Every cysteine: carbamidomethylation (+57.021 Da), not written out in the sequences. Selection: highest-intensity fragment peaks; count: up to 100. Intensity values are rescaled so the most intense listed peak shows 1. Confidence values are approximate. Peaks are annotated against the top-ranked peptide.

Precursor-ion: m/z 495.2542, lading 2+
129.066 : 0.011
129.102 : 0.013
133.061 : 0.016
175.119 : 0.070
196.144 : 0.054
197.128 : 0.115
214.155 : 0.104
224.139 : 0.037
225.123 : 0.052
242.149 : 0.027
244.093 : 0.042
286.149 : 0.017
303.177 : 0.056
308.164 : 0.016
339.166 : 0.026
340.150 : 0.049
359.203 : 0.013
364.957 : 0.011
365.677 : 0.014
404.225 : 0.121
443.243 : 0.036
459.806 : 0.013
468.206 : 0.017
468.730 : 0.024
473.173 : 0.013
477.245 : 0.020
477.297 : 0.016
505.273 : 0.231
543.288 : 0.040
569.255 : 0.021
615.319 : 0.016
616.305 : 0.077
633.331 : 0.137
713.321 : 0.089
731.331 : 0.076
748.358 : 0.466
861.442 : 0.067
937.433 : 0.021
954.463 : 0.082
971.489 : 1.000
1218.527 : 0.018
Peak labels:
y1: 175.119
y2: 303.177
y3: 404.225
y4: 505.273
y5: 633.331
y6: 748.358
y7: 861.442
b2: 242.149
y2-17: 286.149
y5-18: 615.319
y5-17: 616.305
y5-18^2: 308.164
y6-17: 731.331
y6-18^2: 365.677
b2-18: 224.139
b2-17: 225.123
b3-18: 339.166
b3-17: 340.150
b4-17: 468.206
b5-17: 569.255
a2: 214.155
int. DQ: 244.093
Interpretation: QLDQTTQR
P(correct): 99%
Calculated monoisotopic mass: 988.4938 Da; Explained intensity: 52%; Backbone bonds with an ion: 7 of 7; Precursor neutral mass: 988.494 Da; Order not shown by the fragments: none

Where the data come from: Digested with trypsin. Instrument: Orbitrap Fusion Lumos. Where isotope peaks gave a fragment's charge, it was converted to its singly charged m/z.